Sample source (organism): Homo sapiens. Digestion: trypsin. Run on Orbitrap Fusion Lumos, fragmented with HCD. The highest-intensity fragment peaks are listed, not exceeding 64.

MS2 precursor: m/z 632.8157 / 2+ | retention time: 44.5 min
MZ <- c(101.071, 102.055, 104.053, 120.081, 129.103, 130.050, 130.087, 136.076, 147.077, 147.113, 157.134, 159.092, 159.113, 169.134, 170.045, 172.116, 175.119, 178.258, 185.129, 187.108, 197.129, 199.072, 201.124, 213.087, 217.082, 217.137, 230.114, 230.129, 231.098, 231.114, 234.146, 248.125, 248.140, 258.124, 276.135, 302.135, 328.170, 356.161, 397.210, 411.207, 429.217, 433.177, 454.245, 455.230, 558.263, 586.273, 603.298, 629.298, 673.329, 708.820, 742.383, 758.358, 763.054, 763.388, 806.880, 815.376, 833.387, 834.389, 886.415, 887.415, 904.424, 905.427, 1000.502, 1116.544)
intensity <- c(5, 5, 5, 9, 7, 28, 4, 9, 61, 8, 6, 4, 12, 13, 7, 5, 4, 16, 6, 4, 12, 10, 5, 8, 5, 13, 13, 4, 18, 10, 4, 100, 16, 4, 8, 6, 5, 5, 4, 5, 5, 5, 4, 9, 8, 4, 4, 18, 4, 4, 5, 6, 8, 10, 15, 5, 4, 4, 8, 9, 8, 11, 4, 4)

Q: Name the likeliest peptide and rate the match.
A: QFPVMTEAITQ
Assignment confidence: 99%
Close rivals: none close

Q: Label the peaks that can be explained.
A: 147.08 (y1+); 248.13 (y2+); 276.14 (b2+); 603.30 (b5+); 833.39 (b7+); 904.42 (b8+); 130.05 (y1-NH3+); 230.11 (y2-H2O+); 231.10 (y2-NH3+); 258.12 (b2-H2O+); 356.16 (b3-NH3+); 454.25 (b4-H2O+); 455.23 (b4-NH3+); 586.27 (b5-NH3+); 815.38 (b7-H2O+); 886.42 (b8-H2O+); 101.07 (a1+); 248.14 (a2+); 157.13 (AI-CO internal); 169.13 (PV-CO internal); 185.13 (AI internal); 197.13 (PV internal); 302.14 (TEA internal); 328.17 (PVM internal); 429.22 (PVMT internal); 433.18 (MTEA internal); 558.26 (PVMTE internal); 629.30 (PVMTEA internal); 102.06 (Imm-E); 104.05 (Imm-M); 120.08 (Imm-F); 834.39 (b7+ isotope); 887.42 (b8-H2O+ isotope)

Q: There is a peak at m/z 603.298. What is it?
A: The signal at m/z 603.298 corresponds to b5+, namely the first 5 residues (QFPVM), charge 1+.

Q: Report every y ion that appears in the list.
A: y1 and y2.